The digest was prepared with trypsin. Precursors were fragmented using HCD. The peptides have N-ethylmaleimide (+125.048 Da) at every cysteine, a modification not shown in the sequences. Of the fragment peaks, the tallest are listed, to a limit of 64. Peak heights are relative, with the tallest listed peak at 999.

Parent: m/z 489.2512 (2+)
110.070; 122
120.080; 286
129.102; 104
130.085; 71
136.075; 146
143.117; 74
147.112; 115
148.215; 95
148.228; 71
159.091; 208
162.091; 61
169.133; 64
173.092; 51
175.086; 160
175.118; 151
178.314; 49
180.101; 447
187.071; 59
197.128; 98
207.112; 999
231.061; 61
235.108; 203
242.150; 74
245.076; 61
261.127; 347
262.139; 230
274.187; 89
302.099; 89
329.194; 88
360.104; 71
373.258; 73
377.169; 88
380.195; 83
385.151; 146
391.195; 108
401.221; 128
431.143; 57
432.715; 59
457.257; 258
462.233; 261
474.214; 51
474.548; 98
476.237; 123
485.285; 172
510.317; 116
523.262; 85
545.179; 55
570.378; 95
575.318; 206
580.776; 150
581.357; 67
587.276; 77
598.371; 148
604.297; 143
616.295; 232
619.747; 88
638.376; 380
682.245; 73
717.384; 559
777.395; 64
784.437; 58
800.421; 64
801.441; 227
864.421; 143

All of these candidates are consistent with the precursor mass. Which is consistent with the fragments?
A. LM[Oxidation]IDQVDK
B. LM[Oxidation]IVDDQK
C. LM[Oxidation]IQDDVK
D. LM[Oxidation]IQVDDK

Option D. Number of matched b and y ions: 7 for A, 6 for B, 7 for C and 9 for D.

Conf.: confident, 99%
Ions assigned: y1+ at 147.11, y2+ at 262.14, y3+ at 377.17, y4+ at 476.24, y5+ at 604.30, y6+ at 717.38, y7+ at 864.42, y7++ at 432.72, b2+ at 261.13, y1-H2O+ at 129.10, y1-NH3+ at 130.09, y5-NH3+ at 587.28, y7-CH4SO+ at 800.42, b2-CH4SO+ at 197.13, prec-CH4SO++ at 457.26